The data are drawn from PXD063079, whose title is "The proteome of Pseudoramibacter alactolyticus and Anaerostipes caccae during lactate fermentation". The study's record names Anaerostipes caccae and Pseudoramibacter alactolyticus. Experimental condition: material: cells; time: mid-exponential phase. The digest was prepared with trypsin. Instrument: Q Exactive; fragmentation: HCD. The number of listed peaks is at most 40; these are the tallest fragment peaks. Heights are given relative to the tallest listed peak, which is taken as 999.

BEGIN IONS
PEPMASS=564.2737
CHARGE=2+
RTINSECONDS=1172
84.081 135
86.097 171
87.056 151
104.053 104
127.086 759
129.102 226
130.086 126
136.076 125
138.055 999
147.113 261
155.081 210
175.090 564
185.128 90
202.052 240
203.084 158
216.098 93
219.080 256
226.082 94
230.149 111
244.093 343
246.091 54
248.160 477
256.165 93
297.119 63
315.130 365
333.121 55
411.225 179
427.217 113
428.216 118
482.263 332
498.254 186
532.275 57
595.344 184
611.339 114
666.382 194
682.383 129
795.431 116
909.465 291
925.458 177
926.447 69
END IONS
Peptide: AM(ox)NEAIAYTK
P(correct): 99%
Other contenders: none
PTMs: oxidation on M2 | Molecular formula: C48H78N12O17S | Calculated mass: 1126.5329 Da | Error: -0.0 ppm | Matched intensity: 51% | Cleavages seen: 8 of 9 | Source protein: Acyl-CoA dehydrogenase, C-terminal domain protein (HMP0721_1528, E6MHP3) | Location: 256-265 | Protein's organism: Pseudoramibacter alactolyticus
Peaks accounted for: imm K-NH3 = 84.081, imm L/I = 86.097, imm N = 87.056, imm M = 104.053, y1-H2O = 129.102, y1-NH3 = 130.086, imm Y = 136.076, y1 = 147.113, b2-CH4SO = 155.081, b2 = 219.080, y2-H2O = 230.149, y2 = 248.160, int. AIA = 256.165, int. NEA-H2O = 297.119, int. NEA = 315.130, b3 = 333.121, y3 = 411.225, int. NEAI = 428.216, y4 = 482.263, precursor-CH4SO++ = 532.275, y5 = 595.344, y6 = 666.382, y7 = 795.431, y8 = 909.465